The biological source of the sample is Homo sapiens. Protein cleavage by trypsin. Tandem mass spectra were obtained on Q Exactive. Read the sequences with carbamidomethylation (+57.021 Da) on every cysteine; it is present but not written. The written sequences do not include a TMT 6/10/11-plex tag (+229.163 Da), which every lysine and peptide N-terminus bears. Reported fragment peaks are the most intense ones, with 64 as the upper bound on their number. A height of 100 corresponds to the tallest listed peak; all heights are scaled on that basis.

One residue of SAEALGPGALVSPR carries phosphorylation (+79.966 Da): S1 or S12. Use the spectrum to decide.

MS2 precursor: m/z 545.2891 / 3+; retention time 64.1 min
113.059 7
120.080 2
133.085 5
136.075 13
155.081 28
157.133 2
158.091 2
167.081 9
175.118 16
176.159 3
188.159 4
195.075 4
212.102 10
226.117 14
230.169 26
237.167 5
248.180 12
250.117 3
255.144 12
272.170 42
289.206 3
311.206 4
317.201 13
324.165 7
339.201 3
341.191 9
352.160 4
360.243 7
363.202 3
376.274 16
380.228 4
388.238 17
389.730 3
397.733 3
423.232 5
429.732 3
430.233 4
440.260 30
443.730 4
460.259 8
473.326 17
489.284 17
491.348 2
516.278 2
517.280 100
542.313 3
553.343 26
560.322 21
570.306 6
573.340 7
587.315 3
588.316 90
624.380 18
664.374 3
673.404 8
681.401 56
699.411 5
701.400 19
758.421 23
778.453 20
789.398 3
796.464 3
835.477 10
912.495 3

The modification sits at S12, so the peptide is SAEALGPGALVS(ph)PR. Agreement with b3 at 517.280, b4 at 588.316 and b6 at 758.421 is found for S12 but not for S1.

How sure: confident
Annotation: 517.280 -> b3, 588.316 -> b4, 681.401 -> y7-H3PO4, 272.170 -> y2, 440.260 -> y4-H3PO4, 155.081 -> int. GP, 553.343 -> y5-H3PO4, 230.169 -> whole tag, 758.421 -> b6, 560.322 -> a4, 778.453 -> y8-H3PO4, 701.400 -> b5, 624.380 -> y6-H3PO4, 388.238 -> b2, 489.284 -> a3, 175.118 -> y1, 226.117 -> int. PGA, 317.201 -> b1, 255.144 -> y2-NH3, 835.477 -> y9-H3PO4, 212.102 -> int. GPG, 341.191 -> y3-H3PO4, 673.404 -> a5, 360.243 -> a2, 570.306 -> b4-H2O, 289.206 -> a1, 389.730 -> y8-H3PO4^2+, 339.201 -> int. ALGP, 912.495 -> b8, 158.091 -> y1-NH3